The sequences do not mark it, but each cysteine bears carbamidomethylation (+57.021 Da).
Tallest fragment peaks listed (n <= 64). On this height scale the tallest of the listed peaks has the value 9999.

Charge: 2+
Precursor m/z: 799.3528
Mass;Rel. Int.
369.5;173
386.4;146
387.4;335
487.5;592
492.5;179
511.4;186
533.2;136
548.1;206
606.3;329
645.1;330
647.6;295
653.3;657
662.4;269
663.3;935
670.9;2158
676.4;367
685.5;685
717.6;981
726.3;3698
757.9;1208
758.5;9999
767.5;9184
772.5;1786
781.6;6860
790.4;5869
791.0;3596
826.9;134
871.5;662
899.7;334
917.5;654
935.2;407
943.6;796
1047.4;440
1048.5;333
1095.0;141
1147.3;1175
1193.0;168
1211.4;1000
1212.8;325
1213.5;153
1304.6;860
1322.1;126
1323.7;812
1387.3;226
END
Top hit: EKEFECHSM[Oxidation]KEK, 0.99
Modified residues: oxidation on M9; Chemical formula: C66H104N18O24S2; Calculated mass: 1596.6912 Da; Intensity explained: 30%; Source protein: Thyroid receptor-interacting protein 11 (TRIP11, Q15643); Species: Homo sapiens; Neutral mass: 1596.691 Da
Labelled peaks:
- y7, 935.2
- y9, 1211.4
- y9²⁺, 606.3
- y10²⁺, 670.9
- b5, 663.3
- b11²⁺, 726.3
- y7-H2O, 917.5
- y10-NH3, 1323.7
- b10-H2O, 1304.6
- b11-H2O²⁺, 717.6
- precursor-H2O²⁺, 790.4

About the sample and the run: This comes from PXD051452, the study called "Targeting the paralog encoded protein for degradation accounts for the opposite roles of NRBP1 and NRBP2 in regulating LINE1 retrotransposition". Source species: Homo sapiens. CHAPS lysis, anti-NRBP1/2 or IgG immunoprecipitation on Protein G Dynabeads, 4–12% Bis-Tris gel, in-gel trypsin digestion; nanoLC C18 on LTQ Orbitrap XL (TOP5) or Orbitrap Elite (TOP25), data-dependent acquisition. Experimental condition: strain: MCF-7; material: cells; extract: immunoprecipitate, in-gel trypsin digest. enzyme=trypsin. Expect fragment mass errors of up to 0.5 m/z.